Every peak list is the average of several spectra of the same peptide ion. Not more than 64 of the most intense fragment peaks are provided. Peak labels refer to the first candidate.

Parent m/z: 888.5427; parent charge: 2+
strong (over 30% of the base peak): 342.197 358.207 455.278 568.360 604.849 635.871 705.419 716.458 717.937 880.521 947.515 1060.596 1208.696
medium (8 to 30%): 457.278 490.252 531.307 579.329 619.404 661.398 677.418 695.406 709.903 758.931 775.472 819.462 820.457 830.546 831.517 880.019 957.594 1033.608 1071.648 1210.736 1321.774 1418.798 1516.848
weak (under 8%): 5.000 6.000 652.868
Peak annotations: y5 (619.404), y6 +P (716.458), y8 +QI (957.594), y9 +N (1071.648), y10 +H (1208.696), y10++ (604.849), y11 +L (1321.774), y11++ (661.398), y12++ +L (717.937), b3 +DLL (342.197), b4 +L (455.278), b5 +L (568.360), b6 +H (705.419), b7 +N (819.462), b8 +Q (947.515), b9 +I (1060.596), b10++ +P (579.329), b11++ +L (635.871), b13 +FV (1516.848), b13++ (758.931), y11-NH3++ (652.868), a6 (677.418), prec-NH3++ (880.019), internal-PLF (358.207), internal-PLFV (457.278), prec-NH3++ M+1 (880.521)
Likeliest peptide: DLLLLHNQIPLFVIK
Reliability: 99%
Modifications: none; Formula: C86H142N20O20; Calculated monoisotopic mass: 1775.0709 Da; Intensity explained: 84%; Backbone bonds with an ion: 10 of 14

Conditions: The sample was prepared from Zea mays. Tandem mass spectra were obtained by CID.